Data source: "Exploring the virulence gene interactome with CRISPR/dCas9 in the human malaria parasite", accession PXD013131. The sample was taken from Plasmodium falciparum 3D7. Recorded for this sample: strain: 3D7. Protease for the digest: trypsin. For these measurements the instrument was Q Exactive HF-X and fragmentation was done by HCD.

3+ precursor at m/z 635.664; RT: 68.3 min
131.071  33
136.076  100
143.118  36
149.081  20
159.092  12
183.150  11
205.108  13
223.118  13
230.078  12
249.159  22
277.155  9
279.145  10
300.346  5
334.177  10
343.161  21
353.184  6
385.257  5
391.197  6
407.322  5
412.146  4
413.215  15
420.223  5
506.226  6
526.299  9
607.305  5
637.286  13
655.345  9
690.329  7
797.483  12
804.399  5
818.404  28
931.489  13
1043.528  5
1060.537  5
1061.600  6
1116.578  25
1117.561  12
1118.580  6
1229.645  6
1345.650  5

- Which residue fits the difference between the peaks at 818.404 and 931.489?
  For a gap of 113.085, the match is leucine or isoleucine (L/I), with residue mass 113.084.

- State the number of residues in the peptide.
  Number of residues: 16.

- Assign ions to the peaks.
  immonium Y 136.076, a2 143.118, int(ND) 230.078, int(LY-CO) 249.159, int(LY) 277.155, b3 334.177, int(IND) 343.161, int(YIN) 391.197, y3 413.215, int(YIND) 506.226, y4 526.299, y5 655.345, y6 818.404, y7 931.489, y9 1116.578, y10 1229.645

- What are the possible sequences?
  GLYINDIGQIYEIHEK - 99%

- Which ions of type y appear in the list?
  y3, y4, y5, y6, y7, y9 and y10.